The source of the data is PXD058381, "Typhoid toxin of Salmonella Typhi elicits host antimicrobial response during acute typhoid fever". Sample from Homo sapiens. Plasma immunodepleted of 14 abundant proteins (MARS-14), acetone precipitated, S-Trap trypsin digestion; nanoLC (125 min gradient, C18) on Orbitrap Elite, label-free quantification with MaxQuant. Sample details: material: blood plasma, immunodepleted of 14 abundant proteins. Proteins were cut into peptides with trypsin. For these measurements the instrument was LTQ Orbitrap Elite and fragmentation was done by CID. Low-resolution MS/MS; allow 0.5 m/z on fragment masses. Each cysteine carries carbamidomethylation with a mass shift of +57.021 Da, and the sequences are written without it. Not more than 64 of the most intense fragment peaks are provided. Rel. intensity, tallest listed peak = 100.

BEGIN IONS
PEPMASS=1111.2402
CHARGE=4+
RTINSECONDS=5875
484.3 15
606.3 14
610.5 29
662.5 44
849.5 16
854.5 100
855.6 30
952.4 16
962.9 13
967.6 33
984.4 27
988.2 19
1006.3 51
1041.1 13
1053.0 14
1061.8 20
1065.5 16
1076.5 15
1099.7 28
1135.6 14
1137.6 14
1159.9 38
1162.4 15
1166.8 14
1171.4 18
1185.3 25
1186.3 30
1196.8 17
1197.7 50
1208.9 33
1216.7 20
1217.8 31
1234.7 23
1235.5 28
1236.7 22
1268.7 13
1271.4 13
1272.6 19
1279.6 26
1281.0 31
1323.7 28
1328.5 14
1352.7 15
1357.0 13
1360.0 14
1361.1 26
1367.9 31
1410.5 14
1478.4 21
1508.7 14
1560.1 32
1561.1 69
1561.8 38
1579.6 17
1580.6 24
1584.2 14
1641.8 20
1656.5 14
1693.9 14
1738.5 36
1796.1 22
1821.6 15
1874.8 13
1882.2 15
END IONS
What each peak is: 610.5 (y5); 854.5 (y7 +PF); 967.6 (y8 +L); 484.3 (y8++); 1323.7 (y11 +PCV); 662.5 (y11++); 1216.7 (y22++); 1561.1 (y28++); 1235.5 (b11); 1171.4 (b21++); 1281.0 (b23++ +YG); 1410.5 (b26++ +GNS); 1560.1 (b29++ +NGE); 1738.5 (b32++ +PCV); 855.6 (y7 isotope); 1236.7 (b11 isotope)
Suggested sequence: QMLCTCLGN[Deamidated]GVSCQETAVTQTYGGNSNGEPCVLPFTYNGR - 40% / Q[Deamidated]MLCTCLGNGVSCQETAVTQTYGGNSNGEPCVLPFTYNGR - 5% / QMLCTCLGNGVSCQ[Deamidated]ETAVTQTYGGNSNGEPCVLPFTYNGR - 5%
These differ only in where the modification sits.